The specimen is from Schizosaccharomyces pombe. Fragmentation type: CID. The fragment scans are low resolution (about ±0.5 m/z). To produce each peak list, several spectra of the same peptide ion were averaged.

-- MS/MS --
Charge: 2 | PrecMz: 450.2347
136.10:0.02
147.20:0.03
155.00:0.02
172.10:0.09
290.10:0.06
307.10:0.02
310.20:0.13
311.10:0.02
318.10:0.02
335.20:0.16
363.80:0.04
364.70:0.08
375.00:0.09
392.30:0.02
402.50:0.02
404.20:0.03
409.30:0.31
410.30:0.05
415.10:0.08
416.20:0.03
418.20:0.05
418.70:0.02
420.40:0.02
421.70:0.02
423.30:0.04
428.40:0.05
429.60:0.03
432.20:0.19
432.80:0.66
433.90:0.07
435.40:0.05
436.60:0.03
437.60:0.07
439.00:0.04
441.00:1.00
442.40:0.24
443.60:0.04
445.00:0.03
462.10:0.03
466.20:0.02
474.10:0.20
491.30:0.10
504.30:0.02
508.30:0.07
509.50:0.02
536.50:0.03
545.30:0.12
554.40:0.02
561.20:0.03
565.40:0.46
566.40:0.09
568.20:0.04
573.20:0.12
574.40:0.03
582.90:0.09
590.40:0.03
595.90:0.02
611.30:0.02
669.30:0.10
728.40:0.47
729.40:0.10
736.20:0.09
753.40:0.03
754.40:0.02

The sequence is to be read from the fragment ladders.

Precursor (2+) at m/z 450.2347: neutral mass 898.455 Da.

y series, reading in from the C-terminus, initial value water plus a proton (19.018):
y1 147.20: +128.18 = K/Q
y2 310.20: +163.00 = Y
y3 409.30: +99.10 = V
y4 508.30: +99.00 = V
y5 565.40: +57.10 = G
y6 728.40: +163.00 = Y
Beyond the last y ion, up to the whole peptide (MH+): 171.06 = a gap that fits G + N (order open)

Take a proton (1.007) as the start and read the b series from the N-terminus:
b2 172.10: +171.09 = a gap that fits G + N (order open)
b3 335.20: +163.10 = Y
b(n) 491.30: +156.10 = a gap that fits R, or G + V (order open)
b(n) 590.40: +99.10 = V
b(n) 753.40: +163.00 = Y
Whole peptide (MH+, less water) minus the last b ion: 128.05 = K/Q

The steps fix [171.09]YGVVY(K/Q), where a mass stands for residues that they leave open.

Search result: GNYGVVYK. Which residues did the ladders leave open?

The gap of 171.09 is GN, calculated 171.064.
Total: 898.455 Da calculated, 898.455 Da from the precursor.

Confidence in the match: 0.99
Labelled peaks:
| m/z | ion |
|---|---|
| 147.20 | y1 +K |
| 310.20 | y2 +Y |
| 409.30 | y3 +V |
| 508.30 | y4 +V |
| 565.40 | y5 +G |
| 728.40 | y6 +Y |
| 172.10 | b2 +GN |
| 335.20 | b3 +Y |
| 491.30 | b5 +GV |
| 590.40 | b6 +V |
| 753.40 | b7 +Y |
| 155.00 | b2-NH3 |
| 318.10 | b3-NH3 |
| 307.10 | a3 |
| 441.00 | p-H2O++ |
| 136.10 | immonium Y |
| 410.30 | y3 isotope |
| 566.40 | y5 isotope |
| 729.40 | y6 isotope |
| 754.40 | b7 isotope |